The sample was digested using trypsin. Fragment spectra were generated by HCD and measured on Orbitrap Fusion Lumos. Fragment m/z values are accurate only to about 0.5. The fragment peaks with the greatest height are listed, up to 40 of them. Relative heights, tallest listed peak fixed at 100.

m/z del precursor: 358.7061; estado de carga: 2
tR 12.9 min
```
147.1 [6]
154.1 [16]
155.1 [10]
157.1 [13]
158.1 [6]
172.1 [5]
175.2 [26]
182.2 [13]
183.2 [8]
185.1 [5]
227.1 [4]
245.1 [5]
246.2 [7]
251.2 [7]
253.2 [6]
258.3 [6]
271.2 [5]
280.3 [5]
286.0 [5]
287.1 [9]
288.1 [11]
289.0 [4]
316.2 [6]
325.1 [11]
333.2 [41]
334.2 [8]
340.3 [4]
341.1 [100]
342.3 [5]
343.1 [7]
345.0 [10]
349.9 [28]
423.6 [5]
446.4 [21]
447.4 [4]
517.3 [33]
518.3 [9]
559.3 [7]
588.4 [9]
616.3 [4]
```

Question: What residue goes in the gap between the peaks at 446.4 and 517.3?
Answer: Here the gap is 70.9, a match for alanine (A) with its residue mass of 71.0.

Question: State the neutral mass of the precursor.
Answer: The expression (m/z − 1.00728) × 2 evaluates to 715.398 Da.

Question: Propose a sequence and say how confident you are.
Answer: QAALSAR (prob. 99%)

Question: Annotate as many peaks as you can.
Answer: [(157.1, "y1-H2O"), (172.1, "a2"), (175.2, "y1"), (182.2, "b2-H2O"), (246.2, "y2"), (253.2, "b3-H2O"), (271.2, "b3"), (316.2, "y3-NH3"), (333.2, "y3"), (349.9, "parent-H2O++"), (446.4, "y4"), (447.4, "y4 M+1"), (517.3, "y5"), (518.3, "y5 M+1"), (588.4, "y6")]